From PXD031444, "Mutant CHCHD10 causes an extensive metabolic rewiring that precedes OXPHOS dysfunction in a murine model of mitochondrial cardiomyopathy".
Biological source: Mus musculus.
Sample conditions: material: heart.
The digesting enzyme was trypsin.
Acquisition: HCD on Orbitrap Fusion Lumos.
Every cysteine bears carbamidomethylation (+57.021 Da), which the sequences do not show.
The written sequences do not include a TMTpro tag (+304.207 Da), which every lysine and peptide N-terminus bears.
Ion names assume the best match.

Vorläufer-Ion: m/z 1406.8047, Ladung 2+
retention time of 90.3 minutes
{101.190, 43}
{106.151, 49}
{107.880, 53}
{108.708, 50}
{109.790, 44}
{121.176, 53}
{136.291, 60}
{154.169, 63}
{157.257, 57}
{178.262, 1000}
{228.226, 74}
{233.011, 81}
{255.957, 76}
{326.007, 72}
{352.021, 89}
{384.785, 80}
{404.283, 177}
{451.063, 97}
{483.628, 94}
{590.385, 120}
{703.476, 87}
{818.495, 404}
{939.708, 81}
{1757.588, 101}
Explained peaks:
404.283 b1
590.385 b3
703.476 b4
818.495 b5
Putative peptide: VSVLDVPGPPGPIEISNVSAEK
P(correct): 0.60
Precursor neutral mass: 2811.595 Da